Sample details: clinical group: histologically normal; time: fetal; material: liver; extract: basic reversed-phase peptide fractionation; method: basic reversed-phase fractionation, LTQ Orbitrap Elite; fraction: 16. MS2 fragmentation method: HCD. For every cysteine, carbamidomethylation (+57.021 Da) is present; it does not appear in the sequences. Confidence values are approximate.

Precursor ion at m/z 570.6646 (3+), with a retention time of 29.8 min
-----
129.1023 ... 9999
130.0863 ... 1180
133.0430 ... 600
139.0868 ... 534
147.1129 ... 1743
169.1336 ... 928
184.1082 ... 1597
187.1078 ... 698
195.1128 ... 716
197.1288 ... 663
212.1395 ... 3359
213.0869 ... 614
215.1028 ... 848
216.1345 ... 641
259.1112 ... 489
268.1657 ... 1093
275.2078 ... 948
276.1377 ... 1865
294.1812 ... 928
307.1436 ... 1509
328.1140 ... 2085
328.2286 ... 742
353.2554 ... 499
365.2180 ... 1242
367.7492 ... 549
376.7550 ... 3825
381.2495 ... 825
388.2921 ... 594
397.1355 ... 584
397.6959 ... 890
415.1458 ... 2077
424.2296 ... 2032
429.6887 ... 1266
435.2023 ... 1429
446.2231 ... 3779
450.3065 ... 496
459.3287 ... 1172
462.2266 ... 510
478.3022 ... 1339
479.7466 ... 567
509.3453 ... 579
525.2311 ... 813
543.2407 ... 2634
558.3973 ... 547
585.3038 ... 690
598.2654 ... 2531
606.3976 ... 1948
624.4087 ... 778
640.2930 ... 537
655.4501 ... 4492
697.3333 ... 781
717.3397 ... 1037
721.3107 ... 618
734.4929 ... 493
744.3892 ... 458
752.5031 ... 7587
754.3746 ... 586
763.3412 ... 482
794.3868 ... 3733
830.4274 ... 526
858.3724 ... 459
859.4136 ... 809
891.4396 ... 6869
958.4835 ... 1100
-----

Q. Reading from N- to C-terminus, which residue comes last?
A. That is lysine (K).

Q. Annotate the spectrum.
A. 147.1129 [y1 +K], 275.2078 [y2 +K], 388.2921 [y3 +L], 459.3287 [y4 +A], 558.3973 [y5 +V], 655.4501 [y6 +P], 328.2286 [y6++], 752.5031 [y7 +P], 376.7550 [y7++], 215.1028 [b2 +VD], 830.4274 [b7], 958.4835 [b8 +Q], 479.7466 [b8++], 129.1023 [y1-H2O], 130.0863 [y1-NH3], 187.1078 [a2], 268.1657 [int PVA], 294.1812 [int PPV], 365.2180 [int PPVA], 381.2495 [int PVAL], 478.3022 [int PPVAL], 509.3453 [int PVALK], 606.3976 [int PPVALK]

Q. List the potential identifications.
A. VDKKEETQPPVALKK
Reliability: 99%
Other candidates: none close

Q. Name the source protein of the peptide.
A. SERPINE1 mRNA-binding protein 1 (SERBP1, Q8NC51), residues 89 to 103.

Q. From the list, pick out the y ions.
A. y1, y2, y3, y4, y5, y6 and y7.

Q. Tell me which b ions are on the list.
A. b2, b7 and b8.

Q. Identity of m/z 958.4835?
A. The peak at m/z 958.4835 is the ion b8, which here means the first 8 residues (VDKKEETQ), charge 1+.